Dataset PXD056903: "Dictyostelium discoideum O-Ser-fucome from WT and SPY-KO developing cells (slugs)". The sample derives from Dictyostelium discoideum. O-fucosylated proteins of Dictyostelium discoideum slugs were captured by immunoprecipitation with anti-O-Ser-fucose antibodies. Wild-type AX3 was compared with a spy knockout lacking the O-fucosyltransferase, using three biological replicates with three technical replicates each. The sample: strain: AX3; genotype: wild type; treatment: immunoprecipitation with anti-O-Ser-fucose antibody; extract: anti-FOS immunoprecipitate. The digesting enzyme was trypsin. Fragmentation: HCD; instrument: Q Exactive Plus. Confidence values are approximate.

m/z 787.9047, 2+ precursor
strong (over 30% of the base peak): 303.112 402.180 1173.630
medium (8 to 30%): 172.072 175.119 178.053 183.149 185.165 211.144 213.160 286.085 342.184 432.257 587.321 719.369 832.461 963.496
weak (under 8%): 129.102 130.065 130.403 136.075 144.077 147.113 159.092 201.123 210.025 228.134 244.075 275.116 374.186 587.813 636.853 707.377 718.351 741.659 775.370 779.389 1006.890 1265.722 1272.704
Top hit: NGMVPIMIATDVASR
Assignment confidence: 0.99
PTMs: none
Formula: C66H115N19O21S2
Calculated monoisotopic mass: 1573.7956 Da
Precursor error: -0.5 ppm
Matched intensity: 81%
Bond coverage: 8 of 14
Taxon: Dictyostelium discoideum
Measured neutral mass: 1573.795 Da
Order not shown by the fragments: N1-G2, P5-I6, A9-D11, V12-S14
Fragment assignments:
- 144.077: a2
- 172.072: b2
- 175.119: y1
- 183.149: internal PI-CO
- 211.144: internal PI
- 275.116: a3
- 286.085: b3-NH3
- 303.112: b3
- 342.184: internal PIM
- 374.186: a4
- 402.180: b4
- 432.257: y4
- 587.321: y11++
- 636.853: y12++
- 719.369: y7
- 779.389: p-NH3++
- 832.461: y8
- 963.496: y9
- 1173.630: y11
- 1272.704: y12